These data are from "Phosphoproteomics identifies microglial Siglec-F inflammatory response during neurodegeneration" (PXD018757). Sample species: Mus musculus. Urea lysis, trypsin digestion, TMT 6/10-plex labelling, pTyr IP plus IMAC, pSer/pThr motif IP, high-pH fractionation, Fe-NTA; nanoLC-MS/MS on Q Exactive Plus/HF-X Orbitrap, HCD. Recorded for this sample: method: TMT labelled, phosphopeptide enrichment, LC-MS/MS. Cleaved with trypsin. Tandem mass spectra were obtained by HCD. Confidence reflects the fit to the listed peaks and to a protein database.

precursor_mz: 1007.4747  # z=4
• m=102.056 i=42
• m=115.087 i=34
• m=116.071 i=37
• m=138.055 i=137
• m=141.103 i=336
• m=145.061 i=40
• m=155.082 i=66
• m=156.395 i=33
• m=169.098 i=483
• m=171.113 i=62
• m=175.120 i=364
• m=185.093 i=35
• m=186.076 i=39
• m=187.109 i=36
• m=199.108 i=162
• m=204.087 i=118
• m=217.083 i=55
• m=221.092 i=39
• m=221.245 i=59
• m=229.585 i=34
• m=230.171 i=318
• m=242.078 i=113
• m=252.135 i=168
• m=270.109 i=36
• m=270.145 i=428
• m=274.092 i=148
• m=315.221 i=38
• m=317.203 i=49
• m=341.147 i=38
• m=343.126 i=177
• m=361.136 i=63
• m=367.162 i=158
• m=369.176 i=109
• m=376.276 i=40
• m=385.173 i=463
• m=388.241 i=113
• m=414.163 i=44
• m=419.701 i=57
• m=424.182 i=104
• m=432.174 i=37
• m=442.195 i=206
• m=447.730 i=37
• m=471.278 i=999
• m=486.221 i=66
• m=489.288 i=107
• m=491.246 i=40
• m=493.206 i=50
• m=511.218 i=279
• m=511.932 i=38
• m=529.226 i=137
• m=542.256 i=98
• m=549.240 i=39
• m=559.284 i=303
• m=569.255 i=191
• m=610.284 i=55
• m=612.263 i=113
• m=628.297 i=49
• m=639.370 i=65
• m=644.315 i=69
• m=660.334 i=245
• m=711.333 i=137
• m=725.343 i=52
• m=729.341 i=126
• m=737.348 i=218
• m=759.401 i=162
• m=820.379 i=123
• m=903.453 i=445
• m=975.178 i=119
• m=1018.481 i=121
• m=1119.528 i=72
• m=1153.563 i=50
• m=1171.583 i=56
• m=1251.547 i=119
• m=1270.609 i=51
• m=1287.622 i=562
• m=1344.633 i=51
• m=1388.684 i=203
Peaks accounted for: 175.120 -> y1; 559.284 -> y5; 660.334 -> y6; 759.401 -> y7; 903.453 -> y9; 1018.481 -> y10; 1119.528 -> y11; 1287.622 -> y13; 644.315 -> y13++; 1388.684 -> y14; 317.203 -> b1; 388.241 -> b2; 569.255 -> b3; 737.348 -> b5; 542.256 -> y5-NH3; 471.278 -> b3-H3PO4; 639.370 -> b5-H3PO4; 820.379 -> b6-H2O; 1171.583 -> b11-H3PO4; 1251.547 -> b11-H2O; 141.103 -> int PA-CO; 145.061 -> int GS; 169.098 -> int PA; 171.113 -> int TP-CO; 187.109 -> int SV; 199.108 -> int TP; 217.083 -> int TD; 252.135 -> int PAT-H2O; 270.145 -> int PAT; 361.136 -> int TDGS; 385.173 -> int PATD; 442.195 -> int PATDG; 529.226 -> int PATDGS; 230.171 -> tag ion
Candidate peptides:
#1 [TMT6plex]-SAT[Phospho]PATDGSATPATDGSVTPATDGSITPATDGSVTPATDR [90%]
PTMs: a TMT 6/10/11-plex tag on the N-terminus and phosphorylation on T3
Elemental formula: C159[13C]4H266N44[15N]O71P
Calculated monoisotopic mass: 4025.8429 Da
Precursor error: +6.6 ppm
Explained intensity: 70%
Cleavages seen: 13 of 39
Source protein: CaM kinase-like vesicle-associated protein (Camkv, Q3UHL1)
Protein positions: 396-435
Precursor neutral mass: 4025.870 Da